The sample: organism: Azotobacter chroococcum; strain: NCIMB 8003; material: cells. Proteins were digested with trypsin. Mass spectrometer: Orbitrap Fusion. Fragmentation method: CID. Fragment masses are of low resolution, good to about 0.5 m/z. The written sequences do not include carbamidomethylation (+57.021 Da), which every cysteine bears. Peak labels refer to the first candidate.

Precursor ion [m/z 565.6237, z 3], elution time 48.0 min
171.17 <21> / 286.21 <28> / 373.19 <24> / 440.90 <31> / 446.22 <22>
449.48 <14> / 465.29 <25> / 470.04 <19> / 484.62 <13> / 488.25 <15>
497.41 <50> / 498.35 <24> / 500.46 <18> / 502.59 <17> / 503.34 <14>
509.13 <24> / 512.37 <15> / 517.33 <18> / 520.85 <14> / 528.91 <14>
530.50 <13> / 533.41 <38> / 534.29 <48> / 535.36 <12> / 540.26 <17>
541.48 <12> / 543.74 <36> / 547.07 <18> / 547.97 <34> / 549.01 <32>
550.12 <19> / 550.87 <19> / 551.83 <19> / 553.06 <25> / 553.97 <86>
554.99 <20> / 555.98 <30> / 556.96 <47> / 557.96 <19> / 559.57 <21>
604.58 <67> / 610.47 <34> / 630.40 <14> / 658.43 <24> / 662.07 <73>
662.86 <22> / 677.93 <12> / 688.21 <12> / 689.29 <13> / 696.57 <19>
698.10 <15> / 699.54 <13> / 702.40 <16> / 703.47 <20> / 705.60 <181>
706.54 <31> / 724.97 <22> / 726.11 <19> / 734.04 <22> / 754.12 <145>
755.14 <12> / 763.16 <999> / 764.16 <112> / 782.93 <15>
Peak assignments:
- y7(2+), 497.41
- y8(2+), 553.97
- y9(2+), 604.58
- y10(2+), 662.07
- y11(2+), 705.60
- y12(2+), 763.16
- b2, 171.17
- b4, 373.19
- y12-18(2+), 754.12
Likeliest peptide: GLDSDTLLEQRYER
ID confidence: secure, 99%
Modifications: none
Molecular formula: C71H115N21O27
Intensity explained: 57%
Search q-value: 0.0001
Precursor neutral mass: 1693.849 Da
Residues the ladder does not order: G1-L2, L8-R14